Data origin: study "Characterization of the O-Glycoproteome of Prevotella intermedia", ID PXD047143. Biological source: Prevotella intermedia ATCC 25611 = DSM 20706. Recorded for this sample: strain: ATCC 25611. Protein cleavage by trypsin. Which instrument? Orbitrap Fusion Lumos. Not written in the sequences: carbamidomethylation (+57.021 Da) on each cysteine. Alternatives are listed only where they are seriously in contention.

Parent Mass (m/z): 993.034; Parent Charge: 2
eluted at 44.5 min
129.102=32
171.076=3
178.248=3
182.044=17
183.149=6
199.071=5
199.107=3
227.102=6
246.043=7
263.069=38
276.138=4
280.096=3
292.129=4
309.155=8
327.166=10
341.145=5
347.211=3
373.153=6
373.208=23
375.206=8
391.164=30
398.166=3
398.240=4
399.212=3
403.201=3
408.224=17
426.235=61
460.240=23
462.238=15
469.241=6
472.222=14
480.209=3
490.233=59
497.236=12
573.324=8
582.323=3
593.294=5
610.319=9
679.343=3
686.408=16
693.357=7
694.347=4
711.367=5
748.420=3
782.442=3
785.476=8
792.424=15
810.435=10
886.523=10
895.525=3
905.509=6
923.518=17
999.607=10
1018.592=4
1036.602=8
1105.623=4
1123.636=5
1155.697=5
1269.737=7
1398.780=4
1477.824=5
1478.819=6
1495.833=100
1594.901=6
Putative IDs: {"DM[Oxidation]KVPENGVLTVLISPEK": "secure"}
Mods: oxidation on M2
Elemental formula: C87H149N21O29S
Intensity explained: 74%
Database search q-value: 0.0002
Measured neutral mass: 1984.053 Da
Order not fixed by the main ion series: D1-M2, G8-V9, P16-K18
Peak assignments: [(129.102, "y1-H2O"), (199.071, "b2-CH4SO"), (199.107, "internal-PE-CO"), (227.102, "internal-PE"), (263.069, "b2"), (276.138, "internal-M[Oxidation]K"), (327.166, "b3-CH4SO"), (341.145, "internal-PEN"), (373.153, "b3-H2O"), (373.208, "y3"), (375.206, "internal-M[Oxidation]KV"), (391.164, "b3"), (398.166, "internal-PENG"), (426.235, "b4-CH4SO"), (460.240, "y4"), (462.238, "a4"), (472.222, "b4-H2O"), (490.233, "b4"), (497.236, "internal-PENGV"), (573.324, "y5"), (610.319, "internal-PENGVL"), (686.408, "y6"), (748.420, "y14 2+"), (785.476, "y7"), (886.523, "y8"), (999.607, "y9"), (1155.697, "y11"), (1269.737, "y12"), (1398.780, "y13"), (1477.824, "y14-H2O"), (1478.819, "y14-NH3"), (1495.833, "y14"), (1594.901, "y15")]